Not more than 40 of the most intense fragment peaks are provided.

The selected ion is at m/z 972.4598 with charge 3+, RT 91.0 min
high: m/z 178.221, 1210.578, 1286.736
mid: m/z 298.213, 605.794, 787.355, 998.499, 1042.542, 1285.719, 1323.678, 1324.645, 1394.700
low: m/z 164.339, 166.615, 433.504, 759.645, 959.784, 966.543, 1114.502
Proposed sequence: GTK[+114.0429]QEEFESIEEALPDTDVLYMTR
Chance of being right: 60%
Observed mass: 2914.358 Da
Peak annotations:
y8: 998.499
y10: 1210.578
y10^2: 605.794
y12: 1394.700
b6: 787.355

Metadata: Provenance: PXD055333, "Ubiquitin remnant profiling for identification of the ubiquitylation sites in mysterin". The sample originates from Homo sapiens. Conditions of this sample: strain: HEK293T; material: cells; genotype: mysterin wild type overexpression; extract: K-ε-GG ubiquitin remnant peptide enrichment. For digestion, trypsin was used. Tandem mass spectra were obtained on Orbitrap Fusion Lumos by means of HCD fragmentation.